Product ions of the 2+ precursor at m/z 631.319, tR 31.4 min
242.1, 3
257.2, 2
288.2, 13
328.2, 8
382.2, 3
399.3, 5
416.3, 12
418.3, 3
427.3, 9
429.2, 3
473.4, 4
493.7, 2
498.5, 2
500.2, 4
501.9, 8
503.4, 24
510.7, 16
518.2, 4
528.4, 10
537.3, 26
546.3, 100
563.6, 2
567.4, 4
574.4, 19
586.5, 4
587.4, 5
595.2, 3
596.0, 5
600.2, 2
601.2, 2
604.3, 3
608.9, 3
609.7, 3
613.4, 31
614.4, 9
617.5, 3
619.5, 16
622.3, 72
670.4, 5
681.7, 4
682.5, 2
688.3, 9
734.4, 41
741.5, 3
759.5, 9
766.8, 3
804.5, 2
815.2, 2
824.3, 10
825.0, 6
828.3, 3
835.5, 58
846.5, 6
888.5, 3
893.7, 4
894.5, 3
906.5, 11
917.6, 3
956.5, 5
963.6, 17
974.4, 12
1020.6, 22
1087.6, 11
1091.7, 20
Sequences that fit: {"AVAGGATC(cam)ASQIR": "99%"}
Elemental formula: C50H88N18O18S | Theoretical neutral mass: 1260.6245 Da | Share of listed intensity explained: 74% | Bond coverage: 12 of 12 | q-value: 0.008 | Protein's organism: Staphylococcus aureus | Precursor neutral mass: 1260.623 Da | Stretches of unproven order: none
Ions assigned:
242.1, 3 [b3]
257.2, 2 [?]
288.2, 13 [y2]
328.2, 8 [a5]
382.2, 3 [?]
399.3, 5 [?]
416.3, 12 [y3]
418.3, 3 [y7++]
427.3, 9 [b6]
429.2, 3 [?]
473.4, 4 [?]
493.7, 2 [?]
498.5, 2 [?]
500.2, 4 [?]
501.9, 8 [?]
503.4, 24 [y4]
510.7, 16 [?]
518.2, 4 [?]
528.4, 10 [b7]
537.3, 26 [y11-H2O++]
546.3, 100 [y11++]
563.6, 2 [?]
567.4, 4 [?]
574.4, 19 [y5]
586.5, 4 [?]
587.4, 5 [?]
595.2, 3 [?]
596.0, 5 [y12++]
600.2, 2 [?]
601.2, 2 [?]
604.3, 3 [?]
608.9, 3 [?]
609.7, 3 [?]
613.4, 31 [?]
614.4, 9 [?]
617.5, 3 [?]
619.5, 16 [?]
622.3, 72 [precursor-H2O++]
670.4, 5 [b8-H2O]
681.7, 4 [?]
682.5, 2 [?]
688.3, 9 [b8]
734.4, 41 [y6]
741.5, 3 [?]
759.5, 9 [b9]
766.8, 3 [?]
804.5, 2 [?]
815.2, 2 [?]
824.3, 10 [?]
825.0, 6 [?]
828.3, 3 [?]
835.5, 58 [y7]
846.5, 6 [b10]
888.5, 3 [y8-H2O]
893.7, 4 [?]
894.5, 3 [?]
906.5, 11 [y8]
917.6, 3 [?]
956.5, 5 [b11-H2O]
963.6, 17 [y9]
974.4, 12 [b11]
1020.6, 22 [y10]
1087.6, 11 [b12]
1091.7, 20 [y11]

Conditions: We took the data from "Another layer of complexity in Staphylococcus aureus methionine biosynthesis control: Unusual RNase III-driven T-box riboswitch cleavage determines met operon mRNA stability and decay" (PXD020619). The sample is from Staphylococcus aureus subsp. aureus str. Newman. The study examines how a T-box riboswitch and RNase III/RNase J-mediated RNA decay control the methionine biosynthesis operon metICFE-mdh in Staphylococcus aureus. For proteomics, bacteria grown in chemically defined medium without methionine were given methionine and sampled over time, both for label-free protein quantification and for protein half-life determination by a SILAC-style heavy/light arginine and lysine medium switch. Enzyme used for proteolysis: trypsin. Fragmented using CID. Low-resolution MS/MS; allow 0.5 m/z on fragment masses.